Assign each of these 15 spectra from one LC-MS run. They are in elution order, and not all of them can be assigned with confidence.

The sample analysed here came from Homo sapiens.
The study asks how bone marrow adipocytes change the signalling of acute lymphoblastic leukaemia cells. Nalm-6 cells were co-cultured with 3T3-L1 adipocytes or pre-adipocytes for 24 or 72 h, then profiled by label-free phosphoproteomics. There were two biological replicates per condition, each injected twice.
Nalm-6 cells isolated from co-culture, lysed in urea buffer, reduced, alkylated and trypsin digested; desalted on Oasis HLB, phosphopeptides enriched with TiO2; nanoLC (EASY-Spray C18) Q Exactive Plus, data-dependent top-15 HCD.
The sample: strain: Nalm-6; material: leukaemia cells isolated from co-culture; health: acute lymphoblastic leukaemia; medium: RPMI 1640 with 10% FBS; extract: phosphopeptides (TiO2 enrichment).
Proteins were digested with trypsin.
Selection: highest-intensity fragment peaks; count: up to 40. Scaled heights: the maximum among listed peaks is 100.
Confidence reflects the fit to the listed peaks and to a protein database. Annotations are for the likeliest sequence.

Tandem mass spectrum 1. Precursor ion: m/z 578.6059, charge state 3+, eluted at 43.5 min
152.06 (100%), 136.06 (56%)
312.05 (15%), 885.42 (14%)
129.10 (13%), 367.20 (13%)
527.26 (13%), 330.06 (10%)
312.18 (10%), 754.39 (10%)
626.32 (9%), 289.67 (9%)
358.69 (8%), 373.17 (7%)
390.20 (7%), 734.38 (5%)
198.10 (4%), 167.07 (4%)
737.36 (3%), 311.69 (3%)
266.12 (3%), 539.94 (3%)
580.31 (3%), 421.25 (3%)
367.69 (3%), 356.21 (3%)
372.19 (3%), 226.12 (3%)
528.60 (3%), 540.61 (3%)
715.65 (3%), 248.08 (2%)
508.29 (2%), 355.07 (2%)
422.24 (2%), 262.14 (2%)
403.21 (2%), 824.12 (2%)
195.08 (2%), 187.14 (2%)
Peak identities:
| m/z | ion |
|---|---|
| 262.14 | y2+ +DK |
| 390.20 | y3+ +Q |
| 527.26 | y4+ +H |
| 626.32 | y5+ +V |
| 754.39 | y6+ +Q |
| 885.42 | y7+ +M |
| 129.10 | y1-H2O+ |
| 372.19 | y3-H2O+ |
| 373.17 | y3-NH3+ |
| 737.36 | y6-NH3+ |
| 312.18 | b6-H3PO4++ |
Best hit: QSKLS(ph)PQMQVHQDK (confidence 95%); or QS(ph)KLSPQMQVHQDK (confidence 5%)
Cleavages seen: 6 of 13
Protein match: Nucleosome-remodeling factor subunit BPTF (BPTF, Q12830)
Position in protein: 2366-2379

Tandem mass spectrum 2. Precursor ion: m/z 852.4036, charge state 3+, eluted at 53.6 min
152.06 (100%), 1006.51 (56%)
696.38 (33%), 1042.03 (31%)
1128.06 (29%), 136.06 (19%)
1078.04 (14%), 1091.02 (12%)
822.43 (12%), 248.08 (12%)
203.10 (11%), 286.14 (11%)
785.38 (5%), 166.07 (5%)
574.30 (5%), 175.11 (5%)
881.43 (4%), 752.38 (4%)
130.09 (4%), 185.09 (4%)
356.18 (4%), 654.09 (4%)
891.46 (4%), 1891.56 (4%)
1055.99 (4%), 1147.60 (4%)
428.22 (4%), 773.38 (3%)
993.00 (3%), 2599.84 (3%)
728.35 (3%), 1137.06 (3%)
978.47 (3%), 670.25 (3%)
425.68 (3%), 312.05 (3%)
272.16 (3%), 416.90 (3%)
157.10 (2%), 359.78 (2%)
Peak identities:
| m/z | ion |
|---|---|
| 175.11 | y2+ +GV |
| 272.16 | y3+ +P |
| 696.38 | y7+ |
| 1091.02 | y22++ |
| 203.10 | b2+ +TT |
| 157.10 | y2-H2O+ |
| 822.43 | y9-H3PO4+ |
| 574.30 | y12-H3PO4++ |
| 1006.51 | y21-H3PO4++ |
| 1042.03 | y22-H3PO4++ |
| 1128.06 | y24-H3PO4++ |
| 185.09 | b2-H2O+ |
| 286.14 | b3-H2O+ |
| 428.22 | b5-H2O+ |
| 881.43 | b19-H3PO4++ |
Best hit: TTTAAGSSHSRPGVPVEGS(ph)PGRNPGV (confidence 90%)
Cleavages seen: 5 of 25
Protein match: Metal transporter CNNM3 (CNNM3, Q8NE01)
Position in protein: 682-707

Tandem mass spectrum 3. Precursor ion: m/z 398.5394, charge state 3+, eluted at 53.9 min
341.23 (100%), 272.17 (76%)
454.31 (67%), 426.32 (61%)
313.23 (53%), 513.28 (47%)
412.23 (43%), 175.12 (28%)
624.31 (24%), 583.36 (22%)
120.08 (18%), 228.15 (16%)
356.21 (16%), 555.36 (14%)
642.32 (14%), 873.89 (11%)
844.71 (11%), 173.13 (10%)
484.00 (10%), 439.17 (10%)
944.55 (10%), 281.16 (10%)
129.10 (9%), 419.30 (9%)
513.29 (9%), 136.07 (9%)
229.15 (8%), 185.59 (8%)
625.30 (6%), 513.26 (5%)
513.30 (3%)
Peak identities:
| m/z | ion |
|---|---|
| 175.12 | y1+ +R |
| 272.17 | y2+ +P |
| 439.17 | y3+ +S(ph) |
| 228.15 | b2+ +RA |
| 341.23 | b3+ +L |
| 454.31 | b4+ +L |
| 583.36 | b5+ +E |
| 412.23 | y4-H3PO4+ |
| 513.28 | y5-H3PO4+ |
| 642.32 | y6-H3PO4+ |
| 313.23 | a3+ |
| 426.32 | a4+ |
| 555.36 | a5+ |
Best hit: RALLETAS(ph)PR (confidence 99%)
Cleavages seen: 7 of 9
Protein match: Centromere protein T (CENPT, Q96BT3)
Position in protein: 40-49

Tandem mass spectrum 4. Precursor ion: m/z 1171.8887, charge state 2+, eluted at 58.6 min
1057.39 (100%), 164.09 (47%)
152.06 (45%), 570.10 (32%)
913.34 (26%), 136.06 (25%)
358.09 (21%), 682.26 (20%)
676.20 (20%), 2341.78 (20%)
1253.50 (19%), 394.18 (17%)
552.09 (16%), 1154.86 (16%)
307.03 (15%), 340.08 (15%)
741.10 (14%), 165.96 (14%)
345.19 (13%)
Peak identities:
| m/z | ion |
|---|---|
| 394.18 | y3+ +SC(cam)K |
| 682.26 | y6+ +C(cam)AG |
| 913.34 | y8+ +C(cam)A |
| 1057.39 | y10+ +GS |
| 1253.50 | y12+ +PV |
| 676.20 | b5+ |
Best hit: (ac)-M(ox)DPNC(cam)SC(cam)S(ph)PVGSC(cam)AC(cam)AGSC(cam)K (confidence 75%); or (ac)-M(ox)DPNC(cam)S(ph)C(cam)SPVGSC(cam)AC(cam)AGSC(cam)K (confidence 15%)
Protein match: Metallothionein-1X (MT1X, P80297)
Position in protein: 1-20

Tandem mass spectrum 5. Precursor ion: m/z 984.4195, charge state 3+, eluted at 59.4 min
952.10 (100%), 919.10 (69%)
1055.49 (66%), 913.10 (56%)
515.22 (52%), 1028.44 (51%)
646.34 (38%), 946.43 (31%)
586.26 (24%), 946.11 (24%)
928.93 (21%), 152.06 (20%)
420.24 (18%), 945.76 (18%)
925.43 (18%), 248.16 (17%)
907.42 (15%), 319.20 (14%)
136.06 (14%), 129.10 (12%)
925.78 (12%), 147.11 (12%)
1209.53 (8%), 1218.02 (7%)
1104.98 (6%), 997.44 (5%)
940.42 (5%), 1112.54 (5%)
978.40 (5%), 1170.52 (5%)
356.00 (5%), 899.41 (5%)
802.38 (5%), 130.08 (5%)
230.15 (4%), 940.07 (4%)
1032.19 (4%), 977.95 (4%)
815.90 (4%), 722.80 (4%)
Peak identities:
| m/z | ion |
|---|---|
| 147.11 | y1+ +K |
| 248.16 | y2+ +T |
| 319.20 | y3+ +A |
| 420.24 | y4+ +T |
| 646.34 | y6+ +PE |
| 977.95 | y18++ |
| 515.22 | b5+ |
| 586.26 | b6+ +A |
| 129.10 | y1-H2O+ |
| 130.08 | y1-NH3+ |
| 230.15 | y2-H2O+ |
| 815.90 | y16-H3PO4++ |
| 1028.44 | b10-H3PO4+ |
| 928.93 | b18-H3PO4++ |
Best hit: RGEGDAPFS(ph)EPGTTSTQRPSS(ph)PETATK (confidence 75%); or RGEGDAPFS(ph)EPGTTSTQRPS(ph)SPETATK (confidence 10%)
Protein match: Serine/arginine repetitive matrix protein 2 (SRRM2, Q9UQ35)
Position in protein: 303-329

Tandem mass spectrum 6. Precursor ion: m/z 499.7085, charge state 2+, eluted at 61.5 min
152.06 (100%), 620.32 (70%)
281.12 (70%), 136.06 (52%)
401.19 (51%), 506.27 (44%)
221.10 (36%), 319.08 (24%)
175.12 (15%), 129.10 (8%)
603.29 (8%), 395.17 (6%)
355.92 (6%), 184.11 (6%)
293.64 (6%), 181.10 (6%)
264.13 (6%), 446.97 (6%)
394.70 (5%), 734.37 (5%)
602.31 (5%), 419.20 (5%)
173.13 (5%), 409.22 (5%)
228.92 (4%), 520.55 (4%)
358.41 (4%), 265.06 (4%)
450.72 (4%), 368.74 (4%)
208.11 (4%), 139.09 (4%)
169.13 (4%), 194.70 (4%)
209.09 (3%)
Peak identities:
| m/z | ion |
|---|---|
| 175.12 | y1+ +R |
| 409.22 | y3+ +FS |
| 506.27 | y4+ +P |
| 620.32 | y5+ +N |
| 734.37 | y6+ +N |
| 265.06 | b2+ +S(ph)P |
| 602.31 | y5-H2O+ |
| 603.29 | y5-NH3+ |
| 281.12 | b3-H3PO4+ |
| 395.17 | b4-H3PO4+ |
| 450.72 | parent-H3PO4++ |
Best hit: S(ph)PNNPFSR (confidence 99%)
Cleavages seen: 5 of 7
Protein match: Transcription termination factor 2 (TTF2, Q9UNY4)
Position in protein: 883-890

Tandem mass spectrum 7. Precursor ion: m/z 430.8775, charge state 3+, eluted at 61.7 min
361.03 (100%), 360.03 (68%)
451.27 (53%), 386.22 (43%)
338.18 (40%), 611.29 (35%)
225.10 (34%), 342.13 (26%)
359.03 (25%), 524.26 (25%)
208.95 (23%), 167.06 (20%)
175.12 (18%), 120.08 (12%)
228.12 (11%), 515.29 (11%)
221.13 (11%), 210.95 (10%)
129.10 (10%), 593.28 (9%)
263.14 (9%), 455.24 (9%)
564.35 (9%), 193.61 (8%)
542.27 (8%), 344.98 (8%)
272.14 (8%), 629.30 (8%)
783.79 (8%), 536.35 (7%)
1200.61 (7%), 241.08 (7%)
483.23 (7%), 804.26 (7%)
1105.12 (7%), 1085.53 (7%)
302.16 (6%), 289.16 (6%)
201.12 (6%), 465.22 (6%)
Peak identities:
| m/z | ion |
|---|---|
| 175.12 | y1+ +R |
| 289.16 | y2+ +N |
| 386.22 | y3+ +P |
| 193.61 | y3++ |
| 225.10 | b2+ +HS |
| 338.18 | b3+ +L |
| 451.27 | b4+ +L |
| 564.35 | b5+ +L |
| 272.14 | y2-NH3+ |
| 455.24 | y4-H3PO4+ |
| 228.12 | y4-H3PO4++ |
| 542.27 | y5-H3PO4+ |
| 629.30 | y6-H3PO4+ |
| 536.35 | a5+ |
Best hit: HSLLLSSS(ph)PNR (confidence 75%); or HSLLLS(ph)SSPNR (confidence 15%); or HSLLLSS(ph)SPNR (confidence 10%)

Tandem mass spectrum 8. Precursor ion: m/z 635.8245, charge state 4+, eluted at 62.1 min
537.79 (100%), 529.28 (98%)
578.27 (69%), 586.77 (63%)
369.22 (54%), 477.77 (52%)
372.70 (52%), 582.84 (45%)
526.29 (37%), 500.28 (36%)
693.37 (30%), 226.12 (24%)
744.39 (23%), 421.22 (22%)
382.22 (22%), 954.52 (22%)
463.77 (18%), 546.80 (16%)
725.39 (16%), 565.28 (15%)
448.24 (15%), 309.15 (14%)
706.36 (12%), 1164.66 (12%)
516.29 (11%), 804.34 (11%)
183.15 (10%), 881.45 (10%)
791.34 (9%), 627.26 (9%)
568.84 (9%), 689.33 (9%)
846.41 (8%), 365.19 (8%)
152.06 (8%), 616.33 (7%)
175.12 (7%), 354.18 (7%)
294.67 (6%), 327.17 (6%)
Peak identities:
| m/z | ion |
|---|---|
| 500.28 | y4+ |
| 725.39 | y6+ +PQ |
| 448.24 | b4+ |
| 616.33 | b6+ +PA |
| 744.39 | b7+ +Q |
| 372.70 | b7++ |
| 421.22 | b8++ +P |
| 954.52 | b9+ +L |
| 477.77 | b9++ |
| 526.29 | b10++ +P |
| 1164.66 | b11+ +L |
| 582.84 | b11++ |
| 881.45 | y8-H3PO4+ |
| 309.15 | int PQT-H2O |
| 327.17 | int PQT |
| 354.18 | int QPQ |
Best hit: RPGHPAQPLPLPQTASS(ph)PQPQQK (confidence 60%); or RPGHPAQPLPLPQTAS(ph)SPQPQQK (confidence 20%); or RPGHPAQPLPLPQT(ph)ASSPQPQQK (confidence 5%)
Protein match: PH domain leucine-rich repeat-containing protein phosphatase 1 (PHLPP1, O60346)
Position in protein: 396-418

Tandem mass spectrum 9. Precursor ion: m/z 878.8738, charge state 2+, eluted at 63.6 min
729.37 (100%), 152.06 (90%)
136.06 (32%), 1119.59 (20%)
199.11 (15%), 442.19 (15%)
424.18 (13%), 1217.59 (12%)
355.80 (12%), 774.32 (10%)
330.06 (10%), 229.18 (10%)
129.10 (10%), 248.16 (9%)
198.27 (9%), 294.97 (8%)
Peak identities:
| m/z | ion |
|---|---|
| 248.16 | y2+ +TK |
| 729.37 | y7+ |
| 1217.59 | y11+ |
| 199.11 | b2+ +TP |
| 129.10 | y1-H2O+ |
| 1119.59 | y11-H3PO4+ |
| 442.19 | b5-H3PO4+ |
Best hit: TPSSS(ph)PPIT(ph)PPASETK (confidence 50%); or TPS(ph)SSPPIT(ph)PPASETK (confidence 20%); or TPSS(ph)SPPIT(ph)PPASETK (confidence 15%)
Protein match: Denticleless protein homolog (DTL, Q9NZJ0)
Position in protein: 508-523

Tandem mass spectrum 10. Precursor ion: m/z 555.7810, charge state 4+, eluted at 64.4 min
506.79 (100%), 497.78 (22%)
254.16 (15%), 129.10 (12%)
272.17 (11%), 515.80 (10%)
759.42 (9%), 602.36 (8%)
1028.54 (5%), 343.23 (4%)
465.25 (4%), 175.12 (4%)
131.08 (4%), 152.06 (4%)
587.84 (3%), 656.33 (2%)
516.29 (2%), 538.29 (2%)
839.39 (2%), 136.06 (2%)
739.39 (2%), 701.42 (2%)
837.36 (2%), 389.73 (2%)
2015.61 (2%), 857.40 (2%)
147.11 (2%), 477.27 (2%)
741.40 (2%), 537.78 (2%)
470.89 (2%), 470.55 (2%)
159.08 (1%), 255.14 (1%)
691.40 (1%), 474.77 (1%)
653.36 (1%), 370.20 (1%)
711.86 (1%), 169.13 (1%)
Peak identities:
| m/z | ion |
|---|---|
| 147.11 | y1+ +K |
| 343.23 | y3+ +PV |
| 602.36 | y6+ +GTT |
| 701.42 | y7+ +V |
| 653.36 | b7+ |
| 129.10 | y1-H2O+ |
| 587.84 | y12-H3PO4++ |
Best hit: KSPSGPVKS(ph)PPLS(ph)PVGTTPVK (confidence 80%); or KS(ph)PSGPVKSPPLS(ph)PVGTTPVK (confidence 5%)
Protein match: Ashwin (C2orf49, Q9BVC5)
Position in protein: 181-201

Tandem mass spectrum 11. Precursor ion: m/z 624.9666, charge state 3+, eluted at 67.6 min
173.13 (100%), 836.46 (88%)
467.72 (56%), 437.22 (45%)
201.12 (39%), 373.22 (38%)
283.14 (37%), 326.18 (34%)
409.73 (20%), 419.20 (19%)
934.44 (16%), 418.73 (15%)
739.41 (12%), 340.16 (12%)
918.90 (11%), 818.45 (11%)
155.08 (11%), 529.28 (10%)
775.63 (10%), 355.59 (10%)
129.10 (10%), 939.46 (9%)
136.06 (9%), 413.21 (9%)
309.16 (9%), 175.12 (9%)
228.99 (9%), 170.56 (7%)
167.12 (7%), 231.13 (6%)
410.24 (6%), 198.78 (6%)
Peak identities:
| m/z | ion |
|---|---|
| 175.12 | y1+ +R |
| 373.22 | y3+ +PT |
| 419.20 | y7++ |
| 934.44 | y8+ +P |
| 467.72 | y8++ |
| 201.12 | b2+ +SL |
| 939.46 | b11+ |
| 529.28 | y5-H3PO4+ |
| 739.41 | y7-H3PO4+ |
| 836.46 | y8-H3PO4+ |
| 418.73 | y8-H3PO4++ |
| 173.13 | a2+ |
| 155.08 | int PG |
| 283.14 | int PGQ |
| 309.16 | int PGPG |
| 340.16 | int GPGQ |
| 437.22 | int PGPGQ |
Best hit: SLGSASPGPGQPPLSS(ph)PTR (confidence 75%); or SLGSASPGPGQPPLS(ph)SPTR (confidence 15%)
Protein match: Palmitoyltransferase ZDHHC5 (ZDHHC5, Q9C0B5)
Position in protein: 679-697

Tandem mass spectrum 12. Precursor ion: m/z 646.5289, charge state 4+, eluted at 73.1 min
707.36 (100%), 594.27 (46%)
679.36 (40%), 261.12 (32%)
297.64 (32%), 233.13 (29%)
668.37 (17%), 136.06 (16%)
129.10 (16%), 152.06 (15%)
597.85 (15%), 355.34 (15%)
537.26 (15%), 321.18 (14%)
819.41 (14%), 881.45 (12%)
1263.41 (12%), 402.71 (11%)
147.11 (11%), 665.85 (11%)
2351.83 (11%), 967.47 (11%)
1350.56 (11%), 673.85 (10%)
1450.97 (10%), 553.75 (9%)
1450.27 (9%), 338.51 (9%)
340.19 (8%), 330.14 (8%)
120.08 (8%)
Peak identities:
| m/z | ion |
|---|---|
| 147.11 | y1+ +K |
| 321.18 | y3+ +SS |
| 668.37 | y6+ +PHL |
| 553.75 | y10++ |
| 537.26 | b4+ |
| 594.27 | b5+ +G |
| 297.64 | b5++ |
| 707.36 | b6+ +L |
| 402.71 | b7++ +P |
| 967.47 | b8+ +Y |
| 129.10 | y1-H2O+ |
| 679.36 | a6+ |
| 233.13 | int PY-CO |
| 261.12 | int PY |
Best hit: RHQDGLPYIDDS(ph)PSSS(ph)PHLSSK (confidence 55%); or RHQDGLPYIDDS(ph)PSS(ph)SPHLSSK (confidence 10%); or RHQDGLPYIDDS(ph)PS(ph)SSPHLSSK (confidence 10%)

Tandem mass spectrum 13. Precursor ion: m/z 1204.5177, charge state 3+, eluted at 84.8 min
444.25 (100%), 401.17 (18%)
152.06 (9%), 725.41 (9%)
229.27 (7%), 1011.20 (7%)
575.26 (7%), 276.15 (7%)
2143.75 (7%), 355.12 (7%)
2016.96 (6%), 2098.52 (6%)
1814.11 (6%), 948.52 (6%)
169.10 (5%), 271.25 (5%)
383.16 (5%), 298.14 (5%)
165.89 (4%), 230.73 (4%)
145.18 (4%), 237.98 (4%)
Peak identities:
| m/z | ion |
|---|---|
| 276.15 | y2+ +EK |
| 444.25 | y4+ +PA |
| 725.41 | y7+ +PAI |
| 948.52 | y10-H3PO4+ |
| 169.10 | int PA |
| 298.14 | int PAE |
| 401.17 | int PSTD |
Best hit: DFC(cam)VHGGAGGGAGSSGGSSSQTPSTDPFPGS(ph)PAIPAEK (confidence 55%)

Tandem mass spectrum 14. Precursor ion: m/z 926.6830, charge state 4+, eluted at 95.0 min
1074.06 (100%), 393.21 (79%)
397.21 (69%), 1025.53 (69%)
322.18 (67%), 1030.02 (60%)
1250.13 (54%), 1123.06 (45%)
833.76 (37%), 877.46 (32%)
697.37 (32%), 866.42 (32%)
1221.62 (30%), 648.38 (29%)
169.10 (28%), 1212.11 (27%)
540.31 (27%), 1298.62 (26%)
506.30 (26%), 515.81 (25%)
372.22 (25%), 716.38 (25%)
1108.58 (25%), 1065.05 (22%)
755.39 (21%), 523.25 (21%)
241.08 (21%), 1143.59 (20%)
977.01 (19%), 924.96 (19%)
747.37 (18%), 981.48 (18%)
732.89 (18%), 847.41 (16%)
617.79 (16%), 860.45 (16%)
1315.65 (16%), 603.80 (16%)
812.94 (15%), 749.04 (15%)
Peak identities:
| m/z | ion |
|---|---|
| 372.22 | y3+ +PQK |
| 540.31 | y5+ +PA |
| 515.81 | y9++ |
| 697.37 | y12++ +PVS(ph) |
| 732.89 | y13++ +A |
| 1123.06 | y20++ |
| 749.04 | y20+++ |
| 322.18 | b3+ +(pyro)-QLP |
| 393.21 | b4+ +A |
| 506.30 | b5+ +L |
| 648.38 | y12-H3PO4++ |
| 812.94 | y15-H3PO4++ |
| 877.46 | y16-H3PO4++ |
| 981.48 | y17-H2O++ |
| 977.01 | y18-H3PO4++ |
| 1074.06 | y20-H3PO4++ |
| 747.37 | b8-H2O+ |
| 860.45 | b9-H2O+ |
| 169.10 | int PA |
| 397.21 | int PALD |
| 523.25 | int PPAQE |
Best hit: (pyro)-QLPALDGSLMGPES(ph)PPAQEEEAPVS(ph)PHKKPAPQK (confidence 45%); or (pyro)-QLPALDGS(ph)LMGPESPPAQEEEAPVS(ph)PHKKPAPQK (confidence 40%)
Protein match: Protein KRI1 homolog (KRI1, Q8N9T8)
Position in protein: 615-648

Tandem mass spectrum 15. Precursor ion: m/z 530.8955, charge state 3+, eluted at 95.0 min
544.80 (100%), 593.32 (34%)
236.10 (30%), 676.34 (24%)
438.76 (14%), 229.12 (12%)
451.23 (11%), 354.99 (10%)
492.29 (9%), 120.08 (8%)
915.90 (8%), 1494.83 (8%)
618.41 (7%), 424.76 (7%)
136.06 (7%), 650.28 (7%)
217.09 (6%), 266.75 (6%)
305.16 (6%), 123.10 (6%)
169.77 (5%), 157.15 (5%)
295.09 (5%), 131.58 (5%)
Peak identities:
| m/z | ion |
|---|---|
| 492.29 | y4+ |
| 438.76 | y7++ +RID |
| 544.80 | y9++ +PD |
| 593.32 | y10++ +P |
| 229.12 | int ID |
| 120.08 | Imm-F |
Best hit: AS(ph)S(ph)PPDRIDIFGR (confidence 90%)
Cleavages seen: 4 of 12
Protein match: Arginine and glutamate-rich protein 1 (ARGLU1, Q9NWB6)
Position in protein: 75-87